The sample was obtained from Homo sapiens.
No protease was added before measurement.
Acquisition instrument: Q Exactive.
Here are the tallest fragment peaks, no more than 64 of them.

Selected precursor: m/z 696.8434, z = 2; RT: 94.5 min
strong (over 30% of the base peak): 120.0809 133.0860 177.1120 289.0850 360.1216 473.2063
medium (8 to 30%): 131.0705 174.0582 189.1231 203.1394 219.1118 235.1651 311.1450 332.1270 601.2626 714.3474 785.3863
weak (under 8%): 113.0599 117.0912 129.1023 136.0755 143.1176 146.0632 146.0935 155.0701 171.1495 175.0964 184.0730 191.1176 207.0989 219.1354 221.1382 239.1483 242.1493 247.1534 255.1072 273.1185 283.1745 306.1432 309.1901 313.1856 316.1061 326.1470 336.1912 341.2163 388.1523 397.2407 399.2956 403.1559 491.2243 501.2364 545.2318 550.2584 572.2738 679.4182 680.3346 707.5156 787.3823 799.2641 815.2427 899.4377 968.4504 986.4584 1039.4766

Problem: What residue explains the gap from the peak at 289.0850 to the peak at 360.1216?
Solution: A residue mass of 71.0371, that of alanine (A), matches the observed gap of 71.0366.

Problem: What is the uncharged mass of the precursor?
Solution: Multiplying (m/z − 1.00728) by 2 gives a neutral mass of 1391.672 Da.

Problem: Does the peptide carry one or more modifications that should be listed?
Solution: Yes, this peptide has acetylation on the N-terminus.

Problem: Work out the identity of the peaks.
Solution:
360.1216 b3+
473.2063 b4+
120.0809 F immonium
289.0850 b2+
714.3474 b6+
189.1231 y2+
785.3863 b7+
332.1270 a3+
174.0582 b1+
601.2626 b5+
219.1118 int(AF)
986.4584 b9+
146.0632 a1+
191.1176 int(AF-CO)
968.4504 b9-H2O+
273.1185 int(ANS)
242.1493 int(LQ)
313.1856 int(ALQ)
336.1912 y3+
306.1432 int(SAF)
255.1072 int(ANS-H2O)

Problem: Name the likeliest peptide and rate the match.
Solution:
  [+42.0106]-MDALQLANSAFAV 0.99

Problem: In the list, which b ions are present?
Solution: b1, b2, b3, b4, b5, b6, b7 and b9.